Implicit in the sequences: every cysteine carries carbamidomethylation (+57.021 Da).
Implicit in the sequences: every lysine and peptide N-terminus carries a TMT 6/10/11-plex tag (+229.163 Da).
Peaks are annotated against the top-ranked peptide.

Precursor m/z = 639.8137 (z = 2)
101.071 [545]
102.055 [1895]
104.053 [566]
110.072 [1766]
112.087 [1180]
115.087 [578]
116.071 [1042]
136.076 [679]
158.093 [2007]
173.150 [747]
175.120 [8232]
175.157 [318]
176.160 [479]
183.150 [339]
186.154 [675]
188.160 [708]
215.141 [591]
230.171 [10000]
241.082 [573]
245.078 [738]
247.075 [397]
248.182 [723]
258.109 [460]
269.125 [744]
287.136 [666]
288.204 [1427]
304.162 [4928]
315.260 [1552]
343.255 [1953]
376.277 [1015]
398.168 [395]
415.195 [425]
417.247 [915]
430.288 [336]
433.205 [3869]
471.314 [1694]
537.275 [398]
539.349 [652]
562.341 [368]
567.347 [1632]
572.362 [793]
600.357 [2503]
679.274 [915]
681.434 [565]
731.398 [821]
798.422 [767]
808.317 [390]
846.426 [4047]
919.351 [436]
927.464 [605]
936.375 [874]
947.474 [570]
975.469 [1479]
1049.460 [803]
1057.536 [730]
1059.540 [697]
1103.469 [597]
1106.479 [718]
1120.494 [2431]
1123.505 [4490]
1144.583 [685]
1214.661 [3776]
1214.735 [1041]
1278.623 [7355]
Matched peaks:
101.071,imm(Q)
102.055,imm(E)
104.053,imm(M)
112.087,imm(R-NH3)
158.093,y(1)-NH3
175.120,y(1)
230.171,cleaved tag
287.136,y(2)-NH3
304.162,y(2)
315.260,a(1)
343.255,b(1)
415.195,y(3)-H2O
433.205,y(3)
471.314,b(2)
572.362,a(3)
600.357,b(3)
679.274,y(5)
731.398,b(4)
808.317,y(6)
846.426,b(5)
919.351,y(7)-NH3
936.375,y(7)
947.474,a(6)
975.469,b(6)
1278.623,precursor
Rank 1: LQEMDEER
Est. probability: 99%
Mods: only the fixed ones | Formula: C49[13C]4H88N13[15N]O20S | Matched intensity: 62% | Bonds covered: 7 of 7 | From protein: InaD-like protein (PATJ, Q8NI35) | Residues: 861-868 | Species: Homo sapiens | Order not fixed by the main ion series: none

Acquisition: The sample analysed here came from Homo sapiens. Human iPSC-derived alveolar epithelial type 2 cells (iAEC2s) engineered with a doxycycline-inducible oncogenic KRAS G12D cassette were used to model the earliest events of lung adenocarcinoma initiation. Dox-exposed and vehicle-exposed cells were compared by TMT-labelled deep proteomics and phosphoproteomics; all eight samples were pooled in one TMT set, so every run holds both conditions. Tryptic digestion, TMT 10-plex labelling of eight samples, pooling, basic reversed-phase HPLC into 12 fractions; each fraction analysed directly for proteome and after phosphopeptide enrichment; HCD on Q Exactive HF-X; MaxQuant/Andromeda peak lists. Experimental condition: strain: iPSC line with NKX2-1 GFP and SFTPC tdTomato reporters; material: iPSC-derived alveolar epithelial type 2 cells; genotype: doxycycline-inducible KRAS G12D in AAVS1; extract: whole proteome; tmt mix: doxycycline vs vehicle. Proteins were subjected to digestion with trypsin. Tandem mass spectra were obtained on Q Exactive HF-X. Fragment peaks have been charge-reduced to 1+ wherever their charge could be determined.